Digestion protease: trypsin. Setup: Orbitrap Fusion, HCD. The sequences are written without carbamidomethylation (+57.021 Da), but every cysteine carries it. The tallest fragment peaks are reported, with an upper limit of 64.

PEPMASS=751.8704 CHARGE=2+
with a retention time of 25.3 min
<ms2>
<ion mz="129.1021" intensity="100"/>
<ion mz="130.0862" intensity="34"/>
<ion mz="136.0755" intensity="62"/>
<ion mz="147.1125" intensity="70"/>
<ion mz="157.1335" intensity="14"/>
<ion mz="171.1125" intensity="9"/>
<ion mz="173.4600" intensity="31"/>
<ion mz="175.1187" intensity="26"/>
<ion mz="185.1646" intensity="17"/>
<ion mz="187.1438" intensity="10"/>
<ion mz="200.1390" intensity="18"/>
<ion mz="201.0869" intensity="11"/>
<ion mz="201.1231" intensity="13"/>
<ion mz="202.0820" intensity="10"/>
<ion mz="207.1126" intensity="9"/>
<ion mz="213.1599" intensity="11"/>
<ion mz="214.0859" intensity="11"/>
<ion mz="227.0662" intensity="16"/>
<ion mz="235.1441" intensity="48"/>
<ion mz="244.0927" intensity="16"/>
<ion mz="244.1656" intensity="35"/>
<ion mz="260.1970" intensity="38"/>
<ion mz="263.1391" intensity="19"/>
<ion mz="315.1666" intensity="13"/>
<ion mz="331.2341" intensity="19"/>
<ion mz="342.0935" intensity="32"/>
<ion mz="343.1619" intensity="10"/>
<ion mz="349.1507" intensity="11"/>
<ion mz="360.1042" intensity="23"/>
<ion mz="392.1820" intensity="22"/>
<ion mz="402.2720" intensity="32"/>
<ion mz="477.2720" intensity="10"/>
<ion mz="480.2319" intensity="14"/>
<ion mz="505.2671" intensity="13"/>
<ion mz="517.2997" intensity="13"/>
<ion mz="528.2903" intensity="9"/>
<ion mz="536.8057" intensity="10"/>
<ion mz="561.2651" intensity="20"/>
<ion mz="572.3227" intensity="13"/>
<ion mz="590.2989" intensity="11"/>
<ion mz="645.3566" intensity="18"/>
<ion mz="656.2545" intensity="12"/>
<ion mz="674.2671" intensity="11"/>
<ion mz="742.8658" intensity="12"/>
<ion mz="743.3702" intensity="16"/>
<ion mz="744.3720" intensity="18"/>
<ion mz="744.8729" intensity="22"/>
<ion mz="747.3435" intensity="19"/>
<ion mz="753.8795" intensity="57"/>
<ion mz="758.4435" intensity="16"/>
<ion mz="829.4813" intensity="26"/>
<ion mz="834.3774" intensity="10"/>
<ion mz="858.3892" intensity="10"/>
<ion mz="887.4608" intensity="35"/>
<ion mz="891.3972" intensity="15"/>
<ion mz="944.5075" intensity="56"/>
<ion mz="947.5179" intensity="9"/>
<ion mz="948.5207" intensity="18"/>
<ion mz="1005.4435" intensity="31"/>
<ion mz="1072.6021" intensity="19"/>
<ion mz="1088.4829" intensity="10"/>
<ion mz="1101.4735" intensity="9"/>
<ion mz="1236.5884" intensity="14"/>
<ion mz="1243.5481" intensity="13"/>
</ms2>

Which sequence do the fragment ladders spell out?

At charge 2+, a precursor m/z of 751.8704 gives a neutral mass of 1501.726 Da.

Start at 19.018 (water plus a proton) and follow the y series from the C-terminus:
y1 147.1125: +128.0947 = K
y2 260.1970: +113.0845 = L/I
y3 331.2341: +71.0371 = A
y4 402.2720: +71.0379 = A
y5 517.2997: +115.0277 = D
y6 645.3566: +128.0569 = Q
y7 758.4435: +113.0869 = L/I
y8 829.4813: +71.0378 = A
y9 944.5075: +115.0262 = D
y10 1072.6021: +128.0946 = K
From: last y ion; to: whole peptide (MH+); difference: 430.13 = residues not identified by this step

b ions: N-terminus first, starting mass one proton (1.007):
b? 360.1042: +359.0969 = residues not identified by this step
b? 674.2671: +314.1629 = perhaps K + W (order unknown)
b? 858.3892: +184.1221 = perhaps A + L/I (order unknown)
b? 1101.4735: +243.0843 = perhaps D + Q, or E + N, or G + W (order unknown)
b? 1243.5481: +142.0746 = tentatively A + A
What is left from the last b ion to MH+ less water: 241.17 = perhaps K + L/I (order unknown)

From b 360.1042, y 1072.6021 and the neutral mass: 71.03 = A

Together the steps give {359.0969}AKDALQDAALK, with each open stretch written as its mass. I and L are not distinguished.

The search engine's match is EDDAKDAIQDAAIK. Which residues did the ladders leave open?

359.0969 = EDD (calculated 359.096)
Whole peptide: calculated 1501.726 Da, measured 1501.726.

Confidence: firm
Identified fragments: 147.1125 is y1, 260.1970 is y2, 331.2341 is y3, 402.2720 is y4, 517.2997 is y5, 645.3566 is y6, 758.4435 is y7, 829.4813 is y8, 944.5075 is y9, 1072.6021 is y10, 536.8057 is y10(2+), 572.3227 is y11(2+), 360.1042 is b3, 674.2671 is b6, 858.3892 is b8, 1101.4735 is b10, 1243.5481 is b12, 129.1021 is y1-18, 130.0862 is y1-17, 528.2903 is y10-17(2+), 227.0662 is b2-18, 342.0935 is b3-18, 656.2545 is b6-18, 742.8658 is precursor-18(2+), 315.1666 is internal DAK, 743.3702 is precursor-18(2+)+i
Further peaks fit a co-eluting peptide: NSFM(+15.99)NGSWGAEER (2+, m/z 750.81): 175.1187 is y1, 202.0820 is b2, 349.1507 is b3, 561.2651 is y5, 747.3435 is y6, 834.3774 is y7, 891.3972 is y8, 1005.4435 is y9